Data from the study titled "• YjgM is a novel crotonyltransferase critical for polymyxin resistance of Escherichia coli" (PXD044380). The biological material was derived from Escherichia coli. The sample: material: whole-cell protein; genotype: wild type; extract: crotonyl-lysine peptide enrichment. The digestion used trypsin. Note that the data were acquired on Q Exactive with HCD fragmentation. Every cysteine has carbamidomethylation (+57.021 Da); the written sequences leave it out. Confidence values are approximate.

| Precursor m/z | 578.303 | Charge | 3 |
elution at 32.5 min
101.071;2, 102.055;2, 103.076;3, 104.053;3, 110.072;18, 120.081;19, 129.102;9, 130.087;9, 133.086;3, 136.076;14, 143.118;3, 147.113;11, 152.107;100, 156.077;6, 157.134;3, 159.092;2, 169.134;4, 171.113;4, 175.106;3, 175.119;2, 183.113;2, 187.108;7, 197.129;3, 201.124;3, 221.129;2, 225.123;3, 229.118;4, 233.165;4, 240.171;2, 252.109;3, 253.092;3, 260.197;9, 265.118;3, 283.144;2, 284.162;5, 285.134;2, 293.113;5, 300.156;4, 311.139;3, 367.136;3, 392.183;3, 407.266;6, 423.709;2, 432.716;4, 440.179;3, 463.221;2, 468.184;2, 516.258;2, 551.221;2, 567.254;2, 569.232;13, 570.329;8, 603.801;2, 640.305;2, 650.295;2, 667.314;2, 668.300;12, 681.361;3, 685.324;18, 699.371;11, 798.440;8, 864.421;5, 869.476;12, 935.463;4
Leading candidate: TTNHDVK[Crotonyl]AVEYFLK - secure
Chemical formula: C80H121N19O24 | Intensity explained: 57% | Backbone bonds with an ion: 9 of 13 | Source protein: Adenylosuccinate lyase (purB, P0AB89) | Protein positions: 88-101 | Species: Escherichia coli | Order not fixed by the main ion series: T1-D5
Annotated peaks: 120.081 imm F, 110.072 imm H, 136.076 imm Y, 569.232 b5+, 668.300 b6+, 869.476 y7+, 699.371 y5+, 147.113 y1+, 129.102 y1-H2O+, 130.087 y1-NH3+, 260.197 y2+, 798.440 y6+, 570.329 y4+, 407.266 y3+, 864.421 b7+, 293.113 int EY, 229.118 int VE, 935.463 b8+, 300.156 int AVE, 171.113 int AV, 432.716 b7++, 143.118 int AV-CO, 392.183 int VEY, 311.139 int YF, 440.179 int EYF, 201.124 int VE-CO, 253.092 int HD, 265.118 int EY-CO, 175.106 a2+, 681.361 y5-H2O+, 252.109 int NH, 367.136 int NHD, 283.144 int YF-CO, 650.295 b6-H2O+, 640.305 a6+, 102.055 imm E, 551.221 b5-H2O+, 423.709 b7-H2O++, 463.221 int AVEY, 468.184 int TNHD